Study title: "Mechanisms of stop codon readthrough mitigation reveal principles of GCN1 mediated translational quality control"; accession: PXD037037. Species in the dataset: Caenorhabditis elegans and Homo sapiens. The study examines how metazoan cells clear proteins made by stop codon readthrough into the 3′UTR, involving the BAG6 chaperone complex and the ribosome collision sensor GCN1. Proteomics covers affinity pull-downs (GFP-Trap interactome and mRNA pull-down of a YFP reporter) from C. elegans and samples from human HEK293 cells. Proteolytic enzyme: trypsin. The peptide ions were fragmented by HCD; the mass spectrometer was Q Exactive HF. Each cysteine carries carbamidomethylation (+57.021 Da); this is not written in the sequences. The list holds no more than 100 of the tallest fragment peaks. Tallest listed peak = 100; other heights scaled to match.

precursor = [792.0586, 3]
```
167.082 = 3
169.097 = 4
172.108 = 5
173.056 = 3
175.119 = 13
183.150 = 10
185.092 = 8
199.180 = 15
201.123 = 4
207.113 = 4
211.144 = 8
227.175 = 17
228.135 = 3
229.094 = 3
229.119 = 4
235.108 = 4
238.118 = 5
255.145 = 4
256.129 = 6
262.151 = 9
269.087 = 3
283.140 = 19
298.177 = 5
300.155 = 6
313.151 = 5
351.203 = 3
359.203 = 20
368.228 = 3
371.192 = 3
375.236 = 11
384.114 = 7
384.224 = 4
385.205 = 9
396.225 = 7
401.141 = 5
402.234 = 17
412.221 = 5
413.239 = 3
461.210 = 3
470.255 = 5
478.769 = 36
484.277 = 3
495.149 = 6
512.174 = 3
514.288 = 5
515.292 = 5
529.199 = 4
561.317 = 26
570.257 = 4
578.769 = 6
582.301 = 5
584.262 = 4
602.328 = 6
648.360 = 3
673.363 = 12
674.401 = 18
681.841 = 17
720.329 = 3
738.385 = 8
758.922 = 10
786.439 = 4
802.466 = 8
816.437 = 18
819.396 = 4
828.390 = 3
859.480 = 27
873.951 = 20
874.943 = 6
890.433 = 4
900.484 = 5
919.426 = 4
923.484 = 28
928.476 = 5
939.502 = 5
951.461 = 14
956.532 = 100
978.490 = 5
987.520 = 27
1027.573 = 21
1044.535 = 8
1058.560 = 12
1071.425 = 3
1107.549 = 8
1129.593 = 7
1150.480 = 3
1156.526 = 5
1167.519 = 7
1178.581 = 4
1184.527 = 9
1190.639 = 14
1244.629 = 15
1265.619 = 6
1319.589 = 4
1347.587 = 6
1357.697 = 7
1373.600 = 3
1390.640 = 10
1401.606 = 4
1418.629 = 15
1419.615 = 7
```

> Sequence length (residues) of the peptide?
A total of 21 residues.

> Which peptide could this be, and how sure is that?
GDNNQVDDRGLYAPGQLWLSR
Estimated confidence: firm, 99%
Other contenders: none found

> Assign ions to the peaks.
175.119	y1
262.151	y2
375.236	y3
561.317	y4
674.401	y5
802.466	y6
859.480	y7
956.532	y8
478.769	y8^2
1027.573	y9
514.288	y9^2
1190.639	y10
758.922	y13^2
816.437	y14^2
873.951	y15^2
923.484	y16^2
987.520	y17^2
1044.535	y18^2
173.056	b2
401.141	b4
529.199	b5
1184.527	b11
1347.587	b12
1418.629	b13
939.502	y8-NH3
470.255	y8-NH3^2
269.087	b3-H2O
384.114	b4-NH3
512.174	b5-NH3
584.262	b11-NH3^2
1401.606	b13-NH3
1390.640	a13
169.097	internal AP
201.123	internal LS
207.113	internal YA-CO
228.135	internal QV
229.094	internal NN
235.108	internal YA
283.140	internal PGQ
396.225	internal PGQL
582.301	internal PGQLW

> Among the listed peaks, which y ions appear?
y1, y2, y3, y4, y5, y6, y7, y8, y9, y10, y13, y14, y15, y16, y17 and y18.

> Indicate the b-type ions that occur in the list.
b2, b4, b5, b11, b12 and b13.

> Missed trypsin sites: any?
Yes; the enzyme missed 1, after R9.